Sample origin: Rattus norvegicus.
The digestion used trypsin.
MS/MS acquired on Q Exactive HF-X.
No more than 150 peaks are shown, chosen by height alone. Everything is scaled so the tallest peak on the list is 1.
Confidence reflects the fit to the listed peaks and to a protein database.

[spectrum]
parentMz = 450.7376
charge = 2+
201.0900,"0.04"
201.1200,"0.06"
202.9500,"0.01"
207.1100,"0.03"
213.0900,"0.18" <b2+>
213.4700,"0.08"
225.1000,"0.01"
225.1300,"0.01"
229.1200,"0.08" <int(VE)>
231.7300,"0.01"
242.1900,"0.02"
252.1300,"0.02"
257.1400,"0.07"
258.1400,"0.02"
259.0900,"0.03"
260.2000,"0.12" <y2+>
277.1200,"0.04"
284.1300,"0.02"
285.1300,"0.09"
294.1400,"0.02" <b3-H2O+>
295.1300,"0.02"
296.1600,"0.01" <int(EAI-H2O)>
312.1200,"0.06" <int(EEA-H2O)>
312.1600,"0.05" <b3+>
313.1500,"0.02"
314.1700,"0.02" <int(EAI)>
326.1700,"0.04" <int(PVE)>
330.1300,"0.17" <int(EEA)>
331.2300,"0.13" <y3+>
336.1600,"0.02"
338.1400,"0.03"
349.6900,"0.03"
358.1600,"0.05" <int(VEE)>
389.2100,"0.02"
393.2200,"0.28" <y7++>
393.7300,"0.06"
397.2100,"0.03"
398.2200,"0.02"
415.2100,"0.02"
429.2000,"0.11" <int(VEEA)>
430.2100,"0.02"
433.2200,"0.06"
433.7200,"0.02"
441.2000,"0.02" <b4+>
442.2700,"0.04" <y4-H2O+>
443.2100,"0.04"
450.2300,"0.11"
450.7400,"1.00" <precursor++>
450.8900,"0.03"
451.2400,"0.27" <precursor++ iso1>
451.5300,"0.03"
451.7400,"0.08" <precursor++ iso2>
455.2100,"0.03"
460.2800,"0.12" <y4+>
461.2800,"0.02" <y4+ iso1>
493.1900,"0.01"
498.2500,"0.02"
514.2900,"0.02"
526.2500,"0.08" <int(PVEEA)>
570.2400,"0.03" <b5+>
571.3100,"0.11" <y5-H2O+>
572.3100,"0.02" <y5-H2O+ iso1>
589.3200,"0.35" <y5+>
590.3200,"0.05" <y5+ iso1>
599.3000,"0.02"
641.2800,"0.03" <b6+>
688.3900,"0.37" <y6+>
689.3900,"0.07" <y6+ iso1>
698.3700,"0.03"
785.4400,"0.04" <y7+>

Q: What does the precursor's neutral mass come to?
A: 899.461 Da, found by subtracting 1.00728 from the m/z and multiplying the difference by 2.

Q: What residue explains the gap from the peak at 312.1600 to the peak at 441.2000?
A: Spacing 129.0400 -> glutamate (E), residue mass 129.0426.

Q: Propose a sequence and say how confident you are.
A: DPVEEAIK, probability 99%

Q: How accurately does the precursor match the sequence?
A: With a calculated m/z of 450.7373, the error comes to +0.7 ppm.

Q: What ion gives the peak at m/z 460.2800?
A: m/z 460.2800 = y4+; the last 4 residues (EAIK), charge 1+.